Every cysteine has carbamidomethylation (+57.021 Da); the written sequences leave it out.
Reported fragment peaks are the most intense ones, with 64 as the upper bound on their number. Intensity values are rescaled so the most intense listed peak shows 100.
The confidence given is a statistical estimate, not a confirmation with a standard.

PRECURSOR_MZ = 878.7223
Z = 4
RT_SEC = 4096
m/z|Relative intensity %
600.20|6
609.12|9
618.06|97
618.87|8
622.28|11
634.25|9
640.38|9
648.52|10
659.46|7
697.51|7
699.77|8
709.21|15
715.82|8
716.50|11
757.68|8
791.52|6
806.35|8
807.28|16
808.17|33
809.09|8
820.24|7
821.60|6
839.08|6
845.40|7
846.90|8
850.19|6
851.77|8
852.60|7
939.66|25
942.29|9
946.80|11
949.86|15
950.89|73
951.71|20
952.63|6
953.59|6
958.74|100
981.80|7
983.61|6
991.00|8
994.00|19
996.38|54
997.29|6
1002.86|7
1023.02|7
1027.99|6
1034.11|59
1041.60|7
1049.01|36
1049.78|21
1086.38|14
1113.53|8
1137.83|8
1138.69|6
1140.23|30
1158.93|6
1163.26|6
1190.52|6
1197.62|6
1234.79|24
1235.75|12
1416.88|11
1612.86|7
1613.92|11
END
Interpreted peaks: 1137.83 y11 | 1234.79 y12 | 618.06 y12^2 | 715.82 y14^2 | 808.17 y16^2 | 950.89 y19^2 | 634.25 y19^3 | 1049.01 y21^2 | 1113.53 y22^2 | 640.38 b7 | 697.51 b8 | 1416.88 b14 | 709.21 b14^2 | 757.68 b15^2 | 1612.86 b16 | 807.28 b16^2 | 949.86 b19^2 | 1041.60 b21^2 | 991.00 y20-H2O^2 | 622.28 b7-H2O | 1138.69 y11 isotope | 1235.75 y12 isotope
Top hit: GSLGVLLGGDYRVEPVPSTPSPVPPSTPLLSAHSK
Confidence: probable
Other possibilities: n/a
Modified residues: none
Theoretical neutral mass: 3510.8722 Da
Backbone bonds with an ion: 10 of 34
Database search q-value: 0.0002
Protein's organism: Mus musculus

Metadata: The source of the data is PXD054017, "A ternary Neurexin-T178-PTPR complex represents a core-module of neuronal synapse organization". Organisms in this study: Mus musculus and Rattus norvegicus. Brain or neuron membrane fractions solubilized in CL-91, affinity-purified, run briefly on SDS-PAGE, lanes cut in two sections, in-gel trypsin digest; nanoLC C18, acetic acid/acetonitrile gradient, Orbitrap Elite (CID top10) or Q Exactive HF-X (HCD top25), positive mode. The sample: material: brain membrane fraction; treatment: affinity purification with anti-NRX1A; method: Orbitrap Elite, CID top10. The enzyme used for digestion was trypsin. Fragmented using CID. Fragment masses are of low resolution, good to about 0.5 m/z.